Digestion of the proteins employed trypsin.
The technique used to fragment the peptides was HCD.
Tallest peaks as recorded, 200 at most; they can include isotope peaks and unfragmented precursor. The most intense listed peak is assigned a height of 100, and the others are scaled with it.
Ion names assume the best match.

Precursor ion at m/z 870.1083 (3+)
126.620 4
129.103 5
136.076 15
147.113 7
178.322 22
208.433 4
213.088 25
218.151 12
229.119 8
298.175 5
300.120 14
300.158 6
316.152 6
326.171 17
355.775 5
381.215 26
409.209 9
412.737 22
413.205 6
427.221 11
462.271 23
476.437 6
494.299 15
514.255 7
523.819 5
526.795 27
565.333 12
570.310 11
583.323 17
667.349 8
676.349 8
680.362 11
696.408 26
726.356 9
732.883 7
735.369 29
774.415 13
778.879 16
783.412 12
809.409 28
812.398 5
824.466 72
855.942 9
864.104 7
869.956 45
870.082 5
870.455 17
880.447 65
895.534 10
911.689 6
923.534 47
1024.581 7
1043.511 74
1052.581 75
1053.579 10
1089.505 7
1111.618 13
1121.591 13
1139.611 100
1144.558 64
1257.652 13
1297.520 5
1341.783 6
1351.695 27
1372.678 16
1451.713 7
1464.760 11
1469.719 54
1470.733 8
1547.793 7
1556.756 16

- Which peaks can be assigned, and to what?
  y1	147.11
y2	218.15
y3	381.22
y4	494.30
y5	565.33
y6	680.36
y7	809.41
y8	880.45
y9	1043.51
y10	1144.56
y11	1257.65
y12	1372.68
y13	1469.72
y13^2	735.37
y14	1556.76
y14^2	778.88
b5	583.32
b6	696.41
b7	824.47
b7^2	412.74
b8	923.53
b8^2	462.27
b9	1052.58
b9^2	526.80
b10	1139.61
b10^2	570.31
b12	1351.70
b12^2	676.35
b13^2	732.88
b14^2	783.41
y1-H2O	129.10
y13-H2O	1451.71
y13-H2O^2	726.36
b10-H2O	1121.59
b12-H2O^2	667.35
b14-H2O^2	774.42
b15-H2O^2	855.94
a8	895.53
a9	1024.58
a10	1111.62
precursor-H2O^3	864.10
int PN(deam)	213.09
int VE	229.12
int SPN(deam)	300.12
int DAL	300.16
int VES	316.15
int PN(deam)L	326.17
int VESP	413.21
int PLES	427.22
Imm-Y	136.08
b9 isotope	1053.58
y13 isotope	1470.73

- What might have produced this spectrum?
  1) RPLESIQVESPN(deam)LTYAEDALYAK, probability 98%